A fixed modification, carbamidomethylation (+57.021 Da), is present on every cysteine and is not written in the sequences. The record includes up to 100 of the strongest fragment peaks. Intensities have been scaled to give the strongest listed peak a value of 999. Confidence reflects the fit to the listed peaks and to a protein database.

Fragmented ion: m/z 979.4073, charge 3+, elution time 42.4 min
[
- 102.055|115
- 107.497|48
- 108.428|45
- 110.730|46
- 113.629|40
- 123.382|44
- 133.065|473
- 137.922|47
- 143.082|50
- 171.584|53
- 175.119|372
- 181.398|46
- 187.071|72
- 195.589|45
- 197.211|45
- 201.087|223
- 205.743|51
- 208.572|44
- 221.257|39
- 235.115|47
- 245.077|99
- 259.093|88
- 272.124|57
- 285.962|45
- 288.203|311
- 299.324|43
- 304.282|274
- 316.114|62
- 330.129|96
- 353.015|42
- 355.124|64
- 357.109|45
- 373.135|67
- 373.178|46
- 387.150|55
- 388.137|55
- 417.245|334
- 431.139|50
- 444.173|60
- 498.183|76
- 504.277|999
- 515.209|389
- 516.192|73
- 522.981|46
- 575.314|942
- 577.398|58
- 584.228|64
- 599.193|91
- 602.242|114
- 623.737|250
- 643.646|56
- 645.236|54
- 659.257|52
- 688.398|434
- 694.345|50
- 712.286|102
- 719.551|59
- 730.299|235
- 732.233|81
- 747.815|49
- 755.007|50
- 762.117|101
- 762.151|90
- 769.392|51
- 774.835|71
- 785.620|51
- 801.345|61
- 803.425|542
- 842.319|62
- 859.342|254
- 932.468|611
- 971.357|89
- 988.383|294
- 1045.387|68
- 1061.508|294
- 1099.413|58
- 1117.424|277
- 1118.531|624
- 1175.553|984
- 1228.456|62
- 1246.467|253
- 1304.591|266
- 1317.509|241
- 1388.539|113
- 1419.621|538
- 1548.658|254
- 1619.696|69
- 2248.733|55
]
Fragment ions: y1 175.119; y2 288.203; y3 417.245; y4 504.277; y5 575.314; y6 688.398; y7 803.425; y8 932.468; y9 1061.508; y10 1118.531; y11 1175.553; y12 1304.591; y13 1419.621; y14 1548.658; y14^2 774.835; y15 1619.696; b2 201.087; b3 330.129; b4 444.173; b5 515.209; b6 602.242; b7 730.299; b8 859.342; b9 988.383; b10 1117.424; b11 1246.467; b12 1317.509; b13 1388.539; y15-18^2 801.345; b5-17 498.183; b6-18 584.228; b7-18 712.286; b8-17 842.319; b9-17 971.357; b10-18 1099.413; b11-18 1228.456; internal AA 143.082; internal EG 187.071; internal ED 245.077; internal EE 259.093; internal EAA 272.124; internal AED 316.114; internal EEN-18 355.124; internal EEN 373.135; internal QEE 387.150; internal EEE 388.137; internal EDEG 431.139; internal QEEE 516.192; immonium E 102.055
Best match: AEENASQEEEEAAEDEGGEEDLASELR
Est. probability: 99%
Modified residues: none
Theoretical neutral mass: 2935.1963 Da
Intensity explained: 80%
Bonds covered: 25 of 26
Protein: Zinc fingers and homeoboxes protein 3 (ZHX3, Q9H4I2)
Species: Homo sapiens
Measured neutral mass: 2935.200 Da
Order not fixed by the main ion series: A1-E2

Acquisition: Species of origin: Homo sapiens. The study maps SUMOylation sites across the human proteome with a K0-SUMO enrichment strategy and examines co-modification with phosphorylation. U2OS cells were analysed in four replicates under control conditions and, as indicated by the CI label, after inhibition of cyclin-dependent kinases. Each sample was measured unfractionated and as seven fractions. Proteolysis was carried out with trypsin. Tandem mass spectra were obtained by HCD.